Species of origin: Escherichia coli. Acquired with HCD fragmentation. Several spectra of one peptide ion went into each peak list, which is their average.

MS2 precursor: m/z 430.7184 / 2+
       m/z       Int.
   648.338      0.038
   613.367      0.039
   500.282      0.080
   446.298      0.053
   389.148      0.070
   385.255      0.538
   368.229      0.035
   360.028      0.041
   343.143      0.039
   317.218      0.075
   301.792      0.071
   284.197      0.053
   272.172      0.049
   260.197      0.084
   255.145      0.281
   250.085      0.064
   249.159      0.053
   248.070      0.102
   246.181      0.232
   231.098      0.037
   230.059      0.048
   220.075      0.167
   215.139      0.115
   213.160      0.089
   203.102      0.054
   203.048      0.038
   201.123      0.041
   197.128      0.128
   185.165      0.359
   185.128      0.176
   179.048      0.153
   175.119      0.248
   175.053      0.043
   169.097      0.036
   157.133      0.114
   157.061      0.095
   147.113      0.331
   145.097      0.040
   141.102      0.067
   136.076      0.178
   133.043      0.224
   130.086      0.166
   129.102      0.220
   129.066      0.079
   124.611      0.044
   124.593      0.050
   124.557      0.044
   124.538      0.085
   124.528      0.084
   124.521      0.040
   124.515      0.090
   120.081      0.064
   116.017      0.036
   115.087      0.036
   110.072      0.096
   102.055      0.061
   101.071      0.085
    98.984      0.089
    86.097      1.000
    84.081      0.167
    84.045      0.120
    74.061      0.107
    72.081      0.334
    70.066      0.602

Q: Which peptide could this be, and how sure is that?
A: C[Carbamidomethyl]SLDPLR
Estimated probability: 0.99

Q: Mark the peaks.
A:
| m/z | ion |
|---|---|
| 175.12 | y1 |
| 385.26 | y3 |
| 500.28 | y4 |
| 613.37 | y5 |
| 248.07 | b2 |
| 368.23 | y3-NH3 |
| 230.06 | b2-H2O |
| 343.14 | b3-H2O |
| 133.04 | a1 |
| 220.08 | a2 |
| 70.07 | Imm-P |
| 86.10 | Imm-L/I |

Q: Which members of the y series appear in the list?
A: y1, y3, y4 and y5.